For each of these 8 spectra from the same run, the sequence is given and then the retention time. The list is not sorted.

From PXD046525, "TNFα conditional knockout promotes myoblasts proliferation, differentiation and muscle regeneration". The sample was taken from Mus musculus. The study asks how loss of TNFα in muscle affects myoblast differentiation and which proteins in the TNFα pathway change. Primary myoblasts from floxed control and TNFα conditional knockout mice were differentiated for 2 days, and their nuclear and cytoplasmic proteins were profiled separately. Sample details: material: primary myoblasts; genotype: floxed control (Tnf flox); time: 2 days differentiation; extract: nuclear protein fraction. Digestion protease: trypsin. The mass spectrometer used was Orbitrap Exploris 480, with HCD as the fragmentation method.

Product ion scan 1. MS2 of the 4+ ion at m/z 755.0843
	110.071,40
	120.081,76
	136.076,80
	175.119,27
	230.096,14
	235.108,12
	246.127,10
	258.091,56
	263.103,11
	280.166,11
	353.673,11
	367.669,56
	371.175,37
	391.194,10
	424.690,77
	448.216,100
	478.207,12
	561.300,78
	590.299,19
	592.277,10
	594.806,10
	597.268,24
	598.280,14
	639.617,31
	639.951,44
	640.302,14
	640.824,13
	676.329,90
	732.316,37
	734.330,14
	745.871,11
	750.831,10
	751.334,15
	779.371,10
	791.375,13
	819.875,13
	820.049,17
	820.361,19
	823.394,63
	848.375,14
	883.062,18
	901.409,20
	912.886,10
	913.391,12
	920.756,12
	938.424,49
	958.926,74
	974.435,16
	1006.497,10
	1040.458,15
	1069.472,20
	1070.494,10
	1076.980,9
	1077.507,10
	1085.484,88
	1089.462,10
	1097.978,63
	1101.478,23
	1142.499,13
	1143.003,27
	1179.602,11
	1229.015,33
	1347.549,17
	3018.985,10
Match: PC[+57.0215]IPEHNPYRPGYGYDYDFDLGTDR (0.99)
Labelled peaks:
| m/z | ion |
|---|---|
| 448.216 | y4 |
| 676.329 | y6 |
| 1085.484 | y18 2+ |
| 136.076 | imm Y |
| 561.300 | y5 |
| 424.690 | b7 2+ |
| 120.081 | imm F |
| 958.926 | b16 2+ |
| 823.394 | y7 |
| 1097.978 | b18 2+ |
| 258.091 | b2 |
| 367.669 | b6 2+ |
| 938.424 | y8 |
| 639.951 | b16 3+ isotope |
| 110.071 | imm H |
| 371.175 | b3 |
| 732.316 | b18 3+ |
| 1229.015 | b20 2+ |
| 639.617 | b16 3+ |
| 1143.003 | y19 2+ isotope |
| 175.119 | y1 |
| 597.268 | b5 |
| 1101.478 | y9 |
| 901.409 | b15 2+ |
| 883.062 | y22 3+ |
| 1040.458 | b17 2+ |
| 230.096 | a2 |
| 734.330 | b6 |
| 848.375 | b7 |
| 791.375 | b13 2+ |
| 819.875 | b14 2+ |
| 1142.499 | y19 2+ |
| 920.756 | y23 3+ |
| 235.108 | internal-DF-CO |
| 478.207 | internal-PEHN |
| 263.103 | internal-DF |
| 391.194 | y3 |
| 1089.462 | b18-NH3 2+ |
| 750.831 | precursor-NH3 4+ |
| 1076.980 | y18-NH3 2+ |
Recorded at 55.1 min

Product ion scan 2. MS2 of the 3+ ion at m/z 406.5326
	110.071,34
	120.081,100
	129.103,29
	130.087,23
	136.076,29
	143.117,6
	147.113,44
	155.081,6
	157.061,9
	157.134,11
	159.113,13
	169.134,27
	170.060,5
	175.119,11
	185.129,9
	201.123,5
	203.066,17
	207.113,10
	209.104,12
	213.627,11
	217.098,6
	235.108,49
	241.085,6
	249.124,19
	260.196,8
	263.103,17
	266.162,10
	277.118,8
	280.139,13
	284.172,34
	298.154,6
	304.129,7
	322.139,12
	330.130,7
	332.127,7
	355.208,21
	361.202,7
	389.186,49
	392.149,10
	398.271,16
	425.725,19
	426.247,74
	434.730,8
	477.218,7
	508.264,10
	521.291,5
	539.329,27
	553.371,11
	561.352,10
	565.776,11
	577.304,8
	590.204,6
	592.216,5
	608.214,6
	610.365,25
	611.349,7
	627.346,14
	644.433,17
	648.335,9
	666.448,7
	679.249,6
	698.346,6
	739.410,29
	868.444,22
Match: SN[+0.9840]FEEALAAHK (0.99)
Labelled peaks:
| m/z | ion |
|---|---|
| 120.081 | imm F |
| 426.247 | y4 |
| 235.108 | internal-N[+0.9840]F-CO |
| 147.113 | y1 |
| 110.071 | imm H |
| 284.172 | y2 |
| 129.103 | y1-H2O |
| 739.410 | y7 |
| 539.329 | y5 |
| 610.365 | y6 |
| 130.087 | y1-NH3 |
| 868.444 | y8 |
| 355.208 | y3 |
| 249.124 | internal-FE-CO |
| 425.725 | y8-H2O 2+ |
| 203.066 | b2 |
| 263.103 | internal-N[+0.9840]F |
| 280.139 | internal-AAH |
| 322.139 | a3 |
| 209.104 | internal-AH |
| 565.776 | y10 2+ |
| 213.627 | y4 2+ |
| 157.134 | internal-AL-CO |
| 266.162 | y2-H2O |
| 508.264 | y9 2+ |
| 185.129 | internal-AL |
| 277.118 | internal-FE |
| 434.730 | y8 2+ |
| 332.127 | b3-H2O |
| 330.130 | internal-EEA |
| 361.202 | y7-H2O 2+ |
| 679.249 | b6 |
| 608.214 | b5 |
| 590.204 | b5-H2O |
Recorded at 37.3 min

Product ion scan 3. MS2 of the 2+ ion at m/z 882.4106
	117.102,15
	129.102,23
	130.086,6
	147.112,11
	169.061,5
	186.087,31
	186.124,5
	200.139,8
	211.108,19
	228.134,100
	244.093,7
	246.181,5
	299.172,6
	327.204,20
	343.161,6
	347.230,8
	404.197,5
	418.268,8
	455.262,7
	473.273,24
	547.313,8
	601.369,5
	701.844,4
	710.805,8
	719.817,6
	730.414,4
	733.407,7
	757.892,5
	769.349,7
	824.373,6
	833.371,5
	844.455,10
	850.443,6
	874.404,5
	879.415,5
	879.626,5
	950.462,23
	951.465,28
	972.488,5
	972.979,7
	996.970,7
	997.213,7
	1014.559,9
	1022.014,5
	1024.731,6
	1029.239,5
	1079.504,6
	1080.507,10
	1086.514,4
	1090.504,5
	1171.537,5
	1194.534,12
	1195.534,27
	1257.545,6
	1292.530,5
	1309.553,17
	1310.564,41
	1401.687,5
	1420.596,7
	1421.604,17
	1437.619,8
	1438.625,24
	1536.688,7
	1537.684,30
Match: VQVQDN[+0.9840]EGC[+57.0215]SVEATVK (0.98)
Labelled peaks:
| m/z | ion |
|---|---|
| 228.134 | b2 |
| 129.102 | y1-H2O |
| 950.462 | y9 |
| 327.204 | b3 |
| 211.108 | b2-NH3 |
| 1309.553 | y12 |
| 1194.534 | y11 |
| 147.112 | y1 |
| 547.313 | y5 |
| 200.139 | a2 |
| 710.805 | y13-NH3 2+ |
| 1437.619 | y13 |
| 347.230 | y3 |
| 418.268 | y4 |
| 455.262 | b4 |
| 733.407 | y7 |
| 1420.596 | y13-NH3 |
| 244.093 | internal-QD |
| 1536.688 | y14 |
| 343.161 | internal-VQD |
| 1079.504 | y10 |
| 130.086 | y1-NH3 |
| 824.373 | y15-NH3 2+ |
| 1292.530 | y12-NH3 |
| 246.181 | y2 |
Recorded at 25.0 min

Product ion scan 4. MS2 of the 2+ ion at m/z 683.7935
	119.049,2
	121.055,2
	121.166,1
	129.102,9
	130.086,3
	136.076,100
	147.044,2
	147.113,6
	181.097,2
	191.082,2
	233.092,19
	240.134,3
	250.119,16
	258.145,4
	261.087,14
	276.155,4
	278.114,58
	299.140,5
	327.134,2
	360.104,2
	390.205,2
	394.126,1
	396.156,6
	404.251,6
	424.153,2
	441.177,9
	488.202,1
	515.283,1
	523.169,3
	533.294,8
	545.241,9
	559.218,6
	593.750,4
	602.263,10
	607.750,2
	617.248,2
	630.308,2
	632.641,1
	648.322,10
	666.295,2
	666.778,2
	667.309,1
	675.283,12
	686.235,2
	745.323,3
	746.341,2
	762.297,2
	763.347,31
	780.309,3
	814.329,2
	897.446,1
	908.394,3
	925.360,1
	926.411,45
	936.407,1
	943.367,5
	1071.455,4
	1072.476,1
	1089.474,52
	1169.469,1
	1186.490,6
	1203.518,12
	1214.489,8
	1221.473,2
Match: YNYYDDEKEK (0.99)
Labelled peaks:
| m/z | ion |
|---|---|
| 136.076 | imm Y |
| 278.114 | b2 |
| 1089.474 | y8 |
| 926.411 | y7 |
| 763.347 | y6 |
| 250.119 | a2 |
| 261.087 | b2-NH3 |
| 675.283 | precursor-NH3 2+ |
| 1203.518 | y9 |
| 602.263 | y9 2+ |
| 648.322 | y5 |
| 441.177 | b3 |
| 129.102 | y1-H2O |
| 545.241 | y8 2+ |
| 533.294 | y4 |
| 147.113 | y1 |
| 404.251 | y3 |
| 1186.490 | y9-NH3 |
| 299.140 | internal-YY-CO |
| 276.155 | y2 |
| 258.145 | y2-H2O |
| 593.750 | y9-NH3 2+ |
| 1071.455 | y8-H2O |
| 130.086 | y1-NH3 |
| 908.394 | y7-H2O |
| 523.169 | internal-YDDE |
| 424.153 | b3-NH3 |
| 327.134 | internal-YY |
| 360.104 | internal-DDE |
| 630.308 | y5-H2O |
| 394.126 | internal-YDD |
| 515.283 | y4-H2O |
| 488.202 | internal-DDEK |
Recorded at 25.4 min

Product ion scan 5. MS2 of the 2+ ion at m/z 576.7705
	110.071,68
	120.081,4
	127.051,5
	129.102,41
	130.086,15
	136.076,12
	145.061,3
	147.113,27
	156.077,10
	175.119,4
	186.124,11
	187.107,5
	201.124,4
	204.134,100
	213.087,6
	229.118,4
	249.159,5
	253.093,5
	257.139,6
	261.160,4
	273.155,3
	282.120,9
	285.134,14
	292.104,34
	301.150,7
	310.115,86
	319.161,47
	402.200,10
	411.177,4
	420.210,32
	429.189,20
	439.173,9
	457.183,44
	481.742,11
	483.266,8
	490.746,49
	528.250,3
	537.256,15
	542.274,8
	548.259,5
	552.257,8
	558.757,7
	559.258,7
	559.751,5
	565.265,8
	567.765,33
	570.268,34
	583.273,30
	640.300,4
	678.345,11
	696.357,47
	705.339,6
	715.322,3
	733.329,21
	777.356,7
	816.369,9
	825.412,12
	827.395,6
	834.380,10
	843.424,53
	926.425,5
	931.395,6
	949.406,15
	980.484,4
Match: GDHFLYTN[+0.9840]GK (0.99)
Labelled peaks:
| m/z | ion |
|---|---|
| 204.134 | y2 |
| 310.115 | b3 |
| 110.071 | imm H |
| 843.424 | y7 |
| 490.746 | y8 2+ |
| 319.161 | y3 |
| 696.357 | y6 |
| 457.183 | b4 |
| 129.102 | y1-H2O |
| 292.104 | b3-H2O |
| 570.268 | b5 |
| 567.765 | precursor-H2O 2+ |
| 420.210 | y4 |
| 583.273 | y5 |
| 147.113 | y1 |
| 733.329 | b6 |
| 429.189 | a4 |
| 130.086 | y1-NH3 |
| 949.406 | b8 |
| 285.134 | internal-HF |
| 825.412 | y7-H2O |
| 136.076 | imm Y |
| 678.345 | y6-H2O |
| 481.742 | y8-H2O 2+ |
| 186.124 | y2-H2O |
| 834.380 | b7 |
| 402.200 | y4-H2O |
| 282.120 | a3 |
| 816.369 | b7-H2O |
| 439.173 | b4-H2O |
| 542.274 | a5 |
| 565.265 | y5-H2O |
| 552.257 | b5-H2O |
| 301.150 | y3-H2O |
| 931.395 | b8-H2O |
| 705.339 | a6 |
| 257.139 | internal-HF-CO |
| 253.093 | internal-DH |
| 187.107 | y2-NH3 |
| 548.259 | y9 2+ |
| 261.160 | internal-FL |
| 980.484 | y8 |
| 120.081 | imm F |
| 715.322 | b6-H2O |
| 145.061 | a2 |
Recorded at 20.3 min

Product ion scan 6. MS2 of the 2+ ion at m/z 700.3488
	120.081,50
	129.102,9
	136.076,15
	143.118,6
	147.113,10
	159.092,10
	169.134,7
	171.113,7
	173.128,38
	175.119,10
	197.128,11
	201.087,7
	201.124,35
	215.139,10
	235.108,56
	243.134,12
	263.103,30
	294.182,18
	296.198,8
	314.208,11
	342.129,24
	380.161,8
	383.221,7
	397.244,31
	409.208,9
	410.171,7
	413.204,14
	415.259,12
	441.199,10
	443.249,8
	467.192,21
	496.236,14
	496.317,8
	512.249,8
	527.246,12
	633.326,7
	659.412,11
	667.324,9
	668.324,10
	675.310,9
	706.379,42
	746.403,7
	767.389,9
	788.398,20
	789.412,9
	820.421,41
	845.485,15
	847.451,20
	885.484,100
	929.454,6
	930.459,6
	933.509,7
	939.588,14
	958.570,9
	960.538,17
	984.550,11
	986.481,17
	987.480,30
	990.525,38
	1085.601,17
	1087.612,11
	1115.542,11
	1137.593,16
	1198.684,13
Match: DFFGINPISN[+0.9840]FK (0.99)
Labelled peaks:
| m/z | ion |
|---|---|
| 235.108 | a2 |
| 120.081 | imm F |
| 706.379 | y6 |
| 820.421 | y7 |
| 990.525 | y9 |
| 263.103 | b2 |
| 467.192 | b4 |
| 294.182 | y2 |
| 1137.593 | y10 |
| 413.204 | internal-PISN[+0.9840] |
| 496.236 | y4 |
| 147.113 | y1 |
| 129.102 | y1-H2O |
| 409.208 | y3 |
| 410.171 | b3 |
| 933.509 | y8 |
Recorded at 84.5 min

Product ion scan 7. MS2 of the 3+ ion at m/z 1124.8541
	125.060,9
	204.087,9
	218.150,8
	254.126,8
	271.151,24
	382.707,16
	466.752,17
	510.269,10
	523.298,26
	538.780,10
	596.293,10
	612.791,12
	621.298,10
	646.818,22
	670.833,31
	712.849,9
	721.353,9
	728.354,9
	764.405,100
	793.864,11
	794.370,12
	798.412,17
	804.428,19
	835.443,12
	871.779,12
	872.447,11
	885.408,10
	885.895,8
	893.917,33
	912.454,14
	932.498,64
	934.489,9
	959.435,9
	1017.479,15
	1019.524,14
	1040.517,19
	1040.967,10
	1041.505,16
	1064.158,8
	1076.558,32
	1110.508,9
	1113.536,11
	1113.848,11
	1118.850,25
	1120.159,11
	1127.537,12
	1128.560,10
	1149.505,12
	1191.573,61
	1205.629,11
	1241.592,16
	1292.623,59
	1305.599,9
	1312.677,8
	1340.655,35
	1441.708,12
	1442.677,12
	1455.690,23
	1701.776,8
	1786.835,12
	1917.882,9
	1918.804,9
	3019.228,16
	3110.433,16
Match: NRPETSLNQSNVTTEDMYTN[+0.9840]GSPAPGSPAHAK (0.99)
Labelled peaks:
| m/z | ion |
|---|---|
| 764.405 | y8 |
| 932.498 | y10 |
| 1191.573 | y13 |
| 1292.623 | y14 |
| 1340.655 | b12 |
| 893.917 | b16 2+ |
| 1076.558 | y12 |
| 670.833 | b12 2+ |
| 523.298 | y5 |
| 1118.850 | precursor-H2O 3+ |
| 271.151 | b2 |
| 1455.690 | y15 |
| 646.818 | y14 2+ |
| 1040.517 | b9 |
| 798.412 | b7 |
| 466.752 | y10 2+ |
| 382.707 | y8 2+ |
| 1241.592 | b11 |
| 912.454 | b8 |
| 1019.524 | y11 |
| 1441.708 | b13 |
| 612.791 | b11-NH3 2+ |
| 1786.835 | b16 |
| 835.443 | y9 |
| 794.370 | y16 2+ isotope |
| 1127.537 | b10 |
| 793.864 | y16 2+ |
| 538.780 | y12 2+ |
| 1040.967 | b18 2+ |
| 885.408 | b16-NH3 2+ |
| 510.269 | y11 2+ |
| 621.298 | b11 2+ |
| 596.293 | y13 2+ |
| 959.435 | b17 2+ |
| 712.849 | b13-NH3 2+ |
| 1917.882 | b17 |
| 721.353 | b13 2+ |
| 1110.508 | b10-NH3 |
| 728.354 | y15 2+ |
| 218.150 | y2 |
| 1701.776 | y17 |
| 254.126 | b2-NH3 |
Recorded at 30.3 min

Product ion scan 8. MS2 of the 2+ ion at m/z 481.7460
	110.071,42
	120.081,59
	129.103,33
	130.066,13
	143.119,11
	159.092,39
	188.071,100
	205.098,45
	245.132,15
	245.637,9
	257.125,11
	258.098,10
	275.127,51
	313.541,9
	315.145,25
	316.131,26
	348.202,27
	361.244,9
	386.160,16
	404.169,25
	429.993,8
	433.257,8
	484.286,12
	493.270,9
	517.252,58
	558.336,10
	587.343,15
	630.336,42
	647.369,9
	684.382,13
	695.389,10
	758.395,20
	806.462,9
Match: HHEILQW (0.99)
Labelled peaks:
| m/z | ion |
|---|---|
| 517.252 | b4 |
| 275.127 | b2 |
| 205.098 | y1 |
| 630.336 | b5 |
| 110.071 | imm H |
| 159.092 | imm W |
| 316.131 | y2-NH3 |
| 404.169 | b3 |
| 315.145 | y2-H2O |
| 758.395 | b6 |
| 386.160 | b3-H2O |
Recorded at 38.6 min